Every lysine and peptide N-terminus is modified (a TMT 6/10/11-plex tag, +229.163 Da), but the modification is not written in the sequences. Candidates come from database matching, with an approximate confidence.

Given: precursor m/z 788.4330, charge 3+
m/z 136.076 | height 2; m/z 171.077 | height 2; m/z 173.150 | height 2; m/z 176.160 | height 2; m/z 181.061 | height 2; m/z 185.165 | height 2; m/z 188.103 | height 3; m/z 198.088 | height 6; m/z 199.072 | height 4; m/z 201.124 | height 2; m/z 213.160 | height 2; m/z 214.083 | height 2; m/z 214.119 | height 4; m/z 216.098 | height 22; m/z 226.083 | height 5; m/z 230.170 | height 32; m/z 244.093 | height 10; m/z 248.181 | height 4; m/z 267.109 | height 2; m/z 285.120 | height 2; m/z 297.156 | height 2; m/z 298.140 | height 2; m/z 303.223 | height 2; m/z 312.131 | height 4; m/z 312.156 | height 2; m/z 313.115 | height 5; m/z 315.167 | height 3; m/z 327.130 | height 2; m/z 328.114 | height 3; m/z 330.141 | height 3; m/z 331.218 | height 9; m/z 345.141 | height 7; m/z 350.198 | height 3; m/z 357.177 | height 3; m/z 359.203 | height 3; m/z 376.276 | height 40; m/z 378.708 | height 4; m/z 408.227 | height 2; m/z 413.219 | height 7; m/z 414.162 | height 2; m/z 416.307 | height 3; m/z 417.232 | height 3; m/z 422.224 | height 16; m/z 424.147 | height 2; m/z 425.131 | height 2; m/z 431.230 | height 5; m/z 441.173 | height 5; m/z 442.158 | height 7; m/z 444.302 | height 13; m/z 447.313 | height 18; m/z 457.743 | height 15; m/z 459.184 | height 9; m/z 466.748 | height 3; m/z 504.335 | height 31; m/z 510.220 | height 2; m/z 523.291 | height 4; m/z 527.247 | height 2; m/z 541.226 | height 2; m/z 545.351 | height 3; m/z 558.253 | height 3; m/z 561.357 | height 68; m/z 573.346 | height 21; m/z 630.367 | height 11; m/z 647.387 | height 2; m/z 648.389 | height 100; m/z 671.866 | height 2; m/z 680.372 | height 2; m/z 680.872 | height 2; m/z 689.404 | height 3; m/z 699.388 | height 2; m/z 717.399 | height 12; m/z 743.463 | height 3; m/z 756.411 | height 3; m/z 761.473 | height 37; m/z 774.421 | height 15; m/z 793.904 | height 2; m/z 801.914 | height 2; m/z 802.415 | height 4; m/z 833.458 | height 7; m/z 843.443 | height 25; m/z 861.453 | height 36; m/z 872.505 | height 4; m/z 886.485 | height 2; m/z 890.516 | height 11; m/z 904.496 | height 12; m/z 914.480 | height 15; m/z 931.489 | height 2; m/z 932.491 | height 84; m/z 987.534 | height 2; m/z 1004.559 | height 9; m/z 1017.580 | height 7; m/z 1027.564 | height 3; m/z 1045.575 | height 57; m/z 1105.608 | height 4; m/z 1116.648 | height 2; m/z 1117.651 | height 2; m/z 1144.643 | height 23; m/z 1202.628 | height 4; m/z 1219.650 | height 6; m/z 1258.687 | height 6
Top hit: TIEGSGSALVNTNELSGGAK
How sure: near certain, 99%
Could also be: -
PTMs: only the fixed ones
Intensity explained: 85%
Backbone bonds with an ion: 19 of 19
Source protein: Dynamin (shi, P27619)
Protein positions: 338-357
Taxon: Drosophila melanogaster
Ion assignments: 376.276 is y1; 447.313 is y2; 504.335 is y3; 561.357 is y4; 648.389 is y5; 761.473 is y6; 890.516 is y7; 1004.559 is y8; 1105.608 is y9; 1219.650 is y10; 331.218 is b1; 444.302 is b2; 573.346 is b3; 630.367 is b4; 717.399 is b5; 774.421 is b6; 861.453 is b7; 932.491 is b8; 1045.575 is b9; 1144.643 is b10; 1258.687 is b11; 743.463 is y6-H2O; 872.505 is y7-H2O; 987.534 is y8-NH3; 1202.628 is y10-NH3; 699.388 is b5-H2O; 756.411 is b6-H2O; 843.443 is b7-H2O; 914.480 is b8-H2O; 1027.564 is b9-H2O; 303.223 is a1; 416.307 is a2; 545.351 is a3; 689.404 is a5; 833.458 is a7; 904.496 is a8; 1017.580 is a9; 1116.648 is a10; 185.165 is internal-LV-CO; 188.103 is internal-NT-CO; 198.088 is internal-NT-H2O; 201.124 is internal-LS; 213.160 is internal-LV; 214.119 is internal-VN; 216.098 is internal-NT; 226.083 is internal-NE-H2O; 244.093 is internal-NE; 297.156 is internal-VNT-H2O; 312.131 is internal-NTN-H2O; 315.167 is internal-VNT; 327.130 is internal-TNE-H2O; 330.141 is internal-NTN; 345.141 is internal-TNE; 357.177 is internal-NEL; 459.184 is internal-NTNE; 230.170 is whole tag; 1117.651 is a10 isotope

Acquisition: Taxonomy: Drosophila melanogaster. Experimental condition: run type: fraction series; strain: w1118; material: thorax (skeletal muscle), male; mixed conditions: age 1 week and 8 weeks; fraction: 15. Digest: trypsin. For these measurements the instrument was Orbitrap Fusion and fragmentation was done by HCD.